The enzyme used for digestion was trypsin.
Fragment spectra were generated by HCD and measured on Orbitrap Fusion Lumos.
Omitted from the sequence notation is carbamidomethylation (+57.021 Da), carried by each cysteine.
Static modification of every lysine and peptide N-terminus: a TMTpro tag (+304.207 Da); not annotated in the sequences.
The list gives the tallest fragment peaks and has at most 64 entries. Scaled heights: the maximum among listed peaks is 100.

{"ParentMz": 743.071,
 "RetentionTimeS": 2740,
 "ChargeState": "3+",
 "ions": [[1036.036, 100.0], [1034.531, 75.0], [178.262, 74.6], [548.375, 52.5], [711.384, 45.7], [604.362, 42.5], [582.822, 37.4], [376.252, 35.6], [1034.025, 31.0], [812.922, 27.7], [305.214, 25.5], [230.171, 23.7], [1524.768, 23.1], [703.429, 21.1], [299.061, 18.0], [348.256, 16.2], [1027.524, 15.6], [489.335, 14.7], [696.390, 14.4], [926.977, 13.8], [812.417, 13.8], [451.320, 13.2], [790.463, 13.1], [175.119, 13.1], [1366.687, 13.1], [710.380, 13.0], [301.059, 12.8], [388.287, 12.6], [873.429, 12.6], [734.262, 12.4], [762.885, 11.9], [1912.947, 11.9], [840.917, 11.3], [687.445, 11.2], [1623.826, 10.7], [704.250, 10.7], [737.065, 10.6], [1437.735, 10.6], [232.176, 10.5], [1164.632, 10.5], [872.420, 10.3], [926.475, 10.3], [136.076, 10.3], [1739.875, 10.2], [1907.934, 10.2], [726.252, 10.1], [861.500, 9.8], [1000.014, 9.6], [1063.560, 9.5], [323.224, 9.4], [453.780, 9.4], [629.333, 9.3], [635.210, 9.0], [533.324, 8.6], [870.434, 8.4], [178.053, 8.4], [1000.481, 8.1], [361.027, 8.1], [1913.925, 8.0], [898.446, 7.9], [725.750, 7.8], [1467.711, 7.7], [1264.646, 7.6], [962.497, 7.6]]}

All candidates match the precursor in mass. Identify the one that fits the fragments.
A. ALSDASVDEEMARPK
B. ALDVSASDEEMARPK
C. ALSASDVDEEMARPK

Selected: B, ALDVSASDEEMARPK. Matched b and y ions: 9 for A, 19 for B and 9 for C.

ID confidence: 99%
Annotated peaks: 451.320 y1 +K, 548.375 y2 +P, 453.780 y5^2+ +MAR, 1164.632 y7 +EE, 582.822 y7^2+, 1366.687 y9 +SD, 1437.735 y10 +A, 1524.768 y11 +S, 762.885 y11^2+, 1623.826 y12 +V, 812.417 y12^2+, 926.475 y14^2+ +LD, 376.252 b1 +A, 489.335 b2 +L, 604.362 b3 +D, 703.429 b4 +V, 790.463 b5 +S, 861.500 b6 +A, 1063.560 b8 +SD, 687.445 y3-NH3, 348.256 a1, 737.065 p-H2O^3+, 305.214 whole tag, 926.977 y14^2+ isotope